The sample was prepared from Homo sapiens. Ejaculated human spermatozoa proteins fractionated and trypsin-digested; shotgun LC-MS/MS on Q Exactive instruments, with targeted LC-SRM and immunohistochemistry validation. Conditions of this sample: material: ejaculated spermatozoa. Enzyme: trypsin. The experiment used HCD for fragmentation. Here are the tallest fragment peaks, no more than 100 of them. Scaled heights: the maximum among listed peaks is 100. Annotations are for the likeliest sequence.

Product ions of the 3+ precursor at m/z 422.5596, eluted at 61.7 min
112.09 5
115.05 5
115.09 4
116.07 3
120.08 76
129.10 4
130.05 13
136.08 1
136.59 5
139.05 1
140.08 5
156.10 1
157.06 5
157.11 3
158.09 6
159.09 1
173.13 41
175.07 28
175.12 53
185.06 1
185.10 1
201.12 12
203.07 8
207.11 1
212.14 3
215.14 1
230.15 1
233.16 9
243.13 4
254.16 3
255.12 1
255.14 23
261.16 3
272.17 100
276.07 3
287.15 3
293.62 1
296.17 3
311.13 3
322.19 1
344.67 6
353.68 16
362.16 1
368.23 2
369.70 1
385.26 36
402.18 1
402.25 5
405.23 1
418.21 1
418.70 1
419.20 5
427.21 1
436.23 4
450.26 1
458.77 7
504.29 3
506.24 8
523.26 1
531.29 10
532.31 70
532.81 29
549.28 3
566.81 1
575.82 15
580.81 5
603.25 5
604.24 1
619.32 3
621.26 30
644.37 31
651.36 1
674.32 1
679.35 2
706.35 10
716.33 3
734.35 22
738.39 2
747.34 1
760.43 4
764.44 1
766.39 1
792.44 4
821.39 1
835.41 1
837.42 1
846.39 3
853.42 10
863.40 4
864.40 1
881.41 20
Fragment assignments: y(1) at 175.12; y(2) at 272.17; y(2)++ at 136.59; y(3) at 385.26; y(6) at 760.43; y(7)++ at 458.77; y(9)++ at 575.82; b(2) at 203.07; b(4) at 506.24; b(5) at 621.26; b(5)++ at 311.13; b(6) at 734.35; b(7) at 881.41; y(1)-H2O at 157.11; y(1)-NH3 at 158.09; y(2)-H2O at 254.16; y(2)-NH3 at 255.14; y(3)-NH3 at 368.23; y(7)-NH3++ at 450.26; y(9)-H2O++ at 566.81; b(2)-H2O at 185.06; b(5)-H2O at 603.25; b(5)-NH3 at 604.24; b(6)-H2O at 716.33; b(7)-H2O at 863.40; a(2) at 175.07; a(6) at 706.35; a(7) at 853.42; LF-CO internal at 233.16; LF internal at 261.16; FRD internal at 419.20; imm. R-NH3 at 112.09; imm. F at 120.08
Candidate: DSFRDLFIPR
Assignment confidence: confident
Theoretical neutral mass: 1264.6564 Da | Mass error: +0.4 ppm | Backbone bonds with an ion: 9 of 9 | Protein: Lipase member I (LIPI, Q6XZB0) | Residues: 31-40 | Protein's organism: Homo sapiens | Precursor neutral mass: 1264.657 Da